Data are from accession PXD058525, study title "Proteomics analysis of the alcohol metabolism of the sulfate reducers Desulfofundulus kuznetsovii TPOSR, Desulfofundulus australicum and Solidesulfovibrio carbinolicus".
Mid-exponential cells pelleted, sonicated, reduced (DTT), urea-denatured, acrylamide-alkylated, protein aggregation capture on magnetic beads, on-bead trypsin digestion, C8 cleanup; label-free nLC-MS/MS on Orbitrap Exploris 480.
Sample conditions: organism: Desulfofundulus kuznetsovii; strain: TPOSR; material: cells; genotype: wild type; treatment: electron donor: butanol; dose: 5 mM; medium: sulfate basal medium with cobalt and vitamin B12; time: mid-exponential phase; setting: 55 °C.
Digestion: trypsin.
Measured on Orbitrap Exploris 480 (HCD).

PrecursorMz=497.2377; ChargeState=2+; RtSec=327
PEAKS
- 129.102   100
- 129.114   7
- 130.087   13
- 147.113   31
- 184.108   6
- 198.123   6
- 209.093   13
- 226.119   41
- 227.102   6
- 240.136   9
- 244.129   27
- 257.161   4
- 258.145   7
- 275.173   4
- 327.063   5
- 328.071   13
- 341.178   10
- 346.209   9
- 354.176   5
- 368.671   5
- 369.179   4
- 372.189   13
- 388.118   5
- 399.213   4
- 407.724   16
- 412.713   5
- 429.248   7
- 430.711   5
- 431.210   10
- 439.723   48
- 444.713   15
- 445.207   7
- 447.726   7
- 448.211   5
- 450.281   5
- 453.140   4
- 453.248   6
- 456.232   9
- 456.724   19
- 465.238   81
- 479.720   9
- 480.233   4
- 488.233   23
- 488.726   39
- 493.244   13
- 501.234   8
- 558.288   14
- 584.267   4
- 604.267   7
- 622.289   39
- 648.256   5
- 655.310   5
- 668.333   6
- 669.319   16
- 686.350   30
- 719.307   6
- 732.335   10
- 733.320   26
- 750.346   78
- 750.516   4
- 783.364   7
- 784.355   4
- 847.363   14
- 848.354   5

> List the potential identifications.
DKQEM(ox)AQK
How sure: 0.99

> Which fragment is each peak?
147.113 = y1; 275.173 = y2; 346.209 = y3; 493.244 = y4; 622.289 = y5; 750.346 = y6; 439.723 = y7 2+; 244.129 = b2; 372.189 = b3; 501.234 = b4; 719.307 = b6; 847.363 = b7; 129.102 = y1-H2O; 130.087 = y1-NH3; 257.161 = y2-H2O; 258.145 = y2-NH3; 429.248 = y4-CH4SO; 558.288 = y5-CH4SO; 686.350 = y6-CH4SO; 732.335 = y6-H2O; 733.320 = y6-NH3; 407.724 = y7-CH4SO 2+; 431.210 = y7-NH3 2+; 226.119 = b2-H2O; 227.102 = b2-NH3; 354.176 = b3-H2O; 584.267 = b5-CH4SO; 655.310 = b6-CH4SO; 783.364 = b7-CH4SO; 465.238 = parent-CH4SO 2+; 488.233 = parent-H2O 2+; 488.726 = parent-NH3 2+

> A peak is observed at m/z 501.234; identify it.
Ion b4 is the peak at m/z 501.234: the first 4 residues (DKQE), charge 1+.

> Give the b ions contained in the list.
b2, b3, b4, b6 and b7.

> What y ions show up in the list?
y1, y2, y3, y4, y5, y6 and y7.

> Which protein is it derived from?
sulfate adenylyltransferase (sat, A0A6N7IR22, Desulfofundulus thermobenzoicus), residues 121 to 128 (shared; other genes: 1).